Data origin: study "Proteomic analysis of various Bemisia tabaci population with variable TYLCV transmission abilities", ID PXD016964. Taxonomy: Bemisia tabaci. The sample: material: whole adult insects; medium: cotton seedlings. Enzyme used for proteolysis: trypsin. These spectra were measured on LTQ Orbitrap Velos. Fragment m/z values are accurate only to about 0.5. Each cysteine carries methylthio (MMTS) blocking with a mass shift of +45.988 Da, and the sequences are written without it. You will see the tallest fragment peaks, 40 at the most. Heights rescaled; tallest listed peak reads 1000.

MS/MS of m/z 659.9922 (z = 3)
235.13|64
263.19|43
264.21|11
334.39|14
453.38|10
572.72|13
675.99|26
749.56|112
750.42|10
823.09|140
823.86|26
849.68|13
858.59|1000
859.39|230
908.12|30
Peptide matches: {"YVAFFNHPDIDGWQIR": "fairly high"}
Modified residues: none; Theoretical neutral mass: 1976.9533 Da; Mass error: +0.7 ppm; Backbone bonds with an ion: 5 of 15; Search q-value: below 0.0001; Protein match: Cytochrome c oxidase subunit 5A, mitochondrial (BEMITA_LOCUS11841, A0A9P0F7X4); Protein's organism: Bemisia tabaci; Neutral mass: 1976.955 Da; Stretches of unproven order: N6-R16
Fragment ions:
a2 235.13
b2 263.19
y11^2 675.99
y12^2 749.56
y13^2 823.09
y14^2 858.59
y15^2 908.12